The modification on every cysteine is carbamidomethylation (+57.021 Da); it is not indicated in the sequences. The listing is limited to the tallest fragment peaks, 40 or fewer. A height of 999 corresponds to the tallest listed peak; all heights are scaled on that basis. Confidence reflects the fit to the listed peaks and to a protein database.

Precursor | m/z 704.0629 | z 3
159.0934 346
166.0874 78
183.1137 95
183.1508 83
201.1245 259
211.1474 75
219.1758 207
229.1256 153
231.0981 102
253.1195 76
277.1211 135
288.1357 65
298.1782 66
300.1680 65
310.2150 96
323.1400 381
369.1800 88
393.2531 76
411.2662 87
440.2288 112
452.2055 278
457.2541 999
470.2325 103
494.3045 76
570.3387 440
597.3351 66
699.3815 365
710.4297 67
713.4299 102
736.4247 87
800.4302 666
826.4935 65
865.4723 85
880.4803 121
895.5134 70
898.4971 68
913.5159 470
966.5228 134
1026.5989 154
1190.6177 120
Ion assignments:
- y5, 457.25
- y8, 800.43
- y9, 913.52
- y6, 570.34
- y7, 699.38
- immonium W, 159.09
- a2, 201.12
- y10, 1026.60
- b9-H2O, 880.48
- y5-NH3, 440.23
- internal-TE, 231.10
- internal-PIV, 310.22
- b4-H2O, 369.18
- internal-PI-CO, 183.15
- internal-PI, 211.15
- b9, 898.50
- internal-PIVTWL, 710.43
- internal-TW, 288.14
Putative IDs:
#1 EVGTTPIVTWLLTEIPAGGR | probable
Molecular formula: C96H156N24O29
Calculated monoisotopic mass: 2109.1470 Da
Precursor mass error: +9.4 ppm
Cleavages seen: 7 of 19
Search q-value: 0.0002
Protein: Xaa-Pro aminopeptidase 2 (XPNPEP2, O43895)

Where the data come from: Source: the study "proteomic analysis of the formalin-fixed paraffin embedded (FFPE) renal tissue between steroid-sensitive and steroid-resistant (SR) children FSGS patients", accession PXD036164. The analysed material came from Homo sapiens. The sample: material: kidney biopsy, formalin-fixed paraffin-embedded; clinical group: focal segmental glomerulosclerosis (children). Proteolysis: trypsin. The measurements used Q Exactive HF as the mass spectrometer and HCD for fragmentation.